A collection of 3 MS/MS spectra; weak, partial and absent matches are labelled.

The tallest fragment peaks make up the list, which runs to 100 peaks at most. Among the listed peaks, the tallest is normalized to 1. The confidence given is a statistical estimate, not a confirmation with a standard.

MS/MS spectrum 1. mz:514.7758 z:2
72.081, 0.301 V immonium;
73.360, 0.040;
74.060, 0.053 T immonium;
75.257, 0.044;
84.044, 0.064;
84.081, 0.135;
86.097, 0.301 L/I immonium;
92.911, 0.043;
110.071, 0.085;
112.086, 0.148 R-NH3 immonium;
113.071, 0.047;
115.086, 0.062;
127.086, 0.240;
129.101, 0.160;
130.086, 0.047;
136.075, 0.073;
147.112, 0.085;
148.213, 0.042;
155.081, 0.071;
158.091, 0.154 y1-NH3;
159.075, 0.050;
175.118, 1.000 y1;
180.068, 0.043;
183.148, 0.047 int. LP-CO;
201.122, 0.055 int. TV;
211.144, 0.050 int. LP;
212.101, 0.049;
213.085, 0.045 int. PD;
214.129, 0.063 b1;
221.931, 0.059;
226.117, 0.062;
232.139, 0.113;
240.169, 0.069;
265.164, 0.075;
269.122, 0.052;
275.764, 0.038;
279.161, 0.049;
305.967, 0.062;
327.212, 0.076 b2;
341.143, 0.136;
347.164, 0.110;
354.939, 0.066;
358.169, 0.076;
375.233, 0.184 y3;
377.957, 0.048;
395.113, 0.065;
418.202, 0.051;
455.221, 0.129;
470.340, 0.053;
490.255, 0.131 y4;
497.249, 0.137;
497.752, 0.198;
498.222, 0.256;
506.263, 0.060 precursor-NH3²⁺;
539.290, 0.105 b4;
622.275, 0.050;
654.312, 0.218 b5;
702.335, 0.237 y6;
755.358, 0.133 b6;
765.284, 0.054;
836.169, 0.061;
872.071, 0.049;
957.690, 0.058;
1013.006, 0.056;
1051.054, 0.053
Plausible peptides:
- (cam)-RLPDDTVR, likely, 80%

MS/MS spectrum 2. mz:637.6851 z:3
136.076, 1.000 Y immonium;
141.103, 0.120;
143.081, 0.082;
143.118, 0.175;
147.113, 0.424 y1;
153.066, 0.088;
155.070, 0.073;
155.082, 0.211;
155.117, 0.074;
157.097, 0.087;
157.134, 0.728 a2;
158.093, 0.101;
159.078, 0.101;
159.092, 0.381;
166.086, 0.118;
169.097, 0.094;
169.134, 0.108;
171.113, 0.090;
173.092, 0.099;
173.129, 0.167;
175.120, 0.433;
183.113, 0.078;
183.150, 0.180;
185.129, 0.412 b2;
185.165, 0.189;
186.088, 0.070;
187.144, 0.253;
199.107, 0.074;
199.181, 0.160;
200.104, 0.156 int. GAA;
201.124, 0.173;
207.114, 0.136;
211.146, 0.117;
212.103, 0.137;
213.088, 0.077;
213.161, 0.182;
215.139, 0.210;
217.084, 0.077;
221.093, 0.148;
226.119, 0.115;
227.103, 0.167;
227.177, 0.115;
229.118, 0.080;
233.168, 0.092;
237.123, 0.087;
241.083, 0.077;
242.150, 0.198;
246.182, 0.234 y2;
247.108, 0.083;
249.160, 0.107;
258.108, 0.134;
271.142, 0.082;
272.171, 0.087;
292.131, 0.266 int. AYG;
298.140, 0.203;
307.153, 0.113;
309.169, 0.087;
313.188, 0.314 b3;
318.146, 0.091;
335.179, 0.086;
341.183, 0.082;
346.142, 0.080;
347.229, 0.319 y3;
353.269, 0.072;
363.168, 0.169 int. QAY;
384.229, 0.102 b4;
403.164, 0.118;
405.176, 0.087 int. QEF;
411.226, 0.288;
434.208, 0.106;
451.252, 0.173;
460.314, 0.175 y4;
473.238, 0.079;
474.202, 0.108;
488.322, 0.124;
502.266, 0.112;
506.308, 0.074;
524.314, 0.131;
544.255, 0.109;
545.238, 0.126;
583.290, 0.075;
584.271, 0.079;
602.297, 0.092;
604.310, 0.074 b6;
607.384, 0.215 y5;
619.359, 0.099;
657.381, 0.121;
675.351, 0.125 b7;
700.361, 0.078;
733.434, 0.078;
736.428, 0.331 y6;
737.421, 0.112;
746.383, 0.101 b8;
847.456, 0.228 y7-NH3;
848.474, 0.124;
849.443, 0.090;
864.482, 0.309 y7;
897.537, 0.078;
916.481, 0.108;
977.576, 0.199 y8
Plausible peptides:
- ALQAYGAASTLQEFLTVK, probable, 90%
Intensity explained: 38%
Cleavage: one end was not made by the enzyme
Residues whose order the peaks leave open: A1-L2, Y5-G6, S9-T10

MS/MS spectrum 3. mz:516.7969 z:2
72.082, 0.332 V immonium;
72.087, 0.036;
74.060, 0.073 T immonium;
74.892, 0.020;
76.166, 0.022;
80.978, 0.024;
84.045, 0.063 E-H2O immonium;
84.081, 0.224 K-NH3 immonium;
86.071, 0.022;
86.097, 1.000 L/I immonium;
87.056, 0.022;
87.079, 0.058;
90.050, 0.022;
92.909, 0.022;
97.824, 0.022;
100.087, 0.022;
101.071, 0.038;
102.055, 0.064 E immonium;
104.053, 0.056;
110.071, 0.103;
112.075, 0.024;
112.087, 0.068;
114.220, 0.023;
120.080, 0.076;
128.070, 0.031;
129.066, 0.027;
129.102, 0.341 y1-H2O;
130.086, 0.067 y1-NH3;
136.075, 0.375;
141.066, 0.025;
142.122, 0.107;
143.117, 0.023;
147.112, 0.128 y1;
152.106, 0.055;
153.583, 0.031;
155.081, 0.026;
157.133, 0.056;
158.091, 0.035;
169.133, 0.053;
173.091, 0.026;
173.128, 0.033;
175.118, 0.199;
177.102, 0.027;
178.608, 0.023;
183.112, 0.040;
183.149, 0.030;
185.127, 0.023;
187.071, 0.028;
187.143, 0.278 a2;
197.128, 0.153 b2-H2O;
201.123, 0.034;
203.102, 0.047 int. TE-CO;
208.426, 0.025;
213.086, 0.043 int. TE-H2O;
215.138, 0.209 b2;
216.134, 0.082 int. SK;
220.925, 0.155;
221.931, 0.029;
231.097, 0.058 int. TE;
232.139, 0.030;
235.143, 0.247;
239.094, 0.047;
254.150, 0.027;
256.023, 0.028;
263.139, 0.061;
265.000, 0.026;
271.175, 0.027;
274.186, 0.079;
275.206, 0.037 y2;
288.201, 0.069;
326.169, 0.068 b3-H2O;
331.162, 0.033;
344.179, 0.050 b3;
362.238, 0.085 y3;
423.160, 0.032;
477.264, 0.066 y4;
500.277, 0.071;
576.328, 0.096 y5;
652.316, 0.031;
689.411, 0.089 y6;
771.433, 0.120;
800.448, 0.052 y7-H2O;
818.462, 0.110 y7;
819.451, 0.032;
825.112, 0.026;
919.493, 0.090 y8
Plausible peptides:
- LTELVDSKK, confident, 99%
Intensity explained: 55%
Cleavage: one end was not made by the enzyme
Residues whose order the peaks leave open: none

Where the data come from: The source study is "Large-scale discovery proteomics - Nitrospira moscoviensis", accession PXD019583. The sample material stems from Nitrospira moscoviensis. Soluble proteins: bead/sonication lysis, TCA precipitation, urea, DTT/IAM, trypsin, high pH RP fractionation (8 fractions). Membranes: French press, ultracentrifugation, DDM solubilisation, LysC/trypsin/chymotrypsin digests, Oasis HLB. Nano-LC DDA on Q Exactive Plus, duplicate injections. Proteins were cut into peptides with trypsin.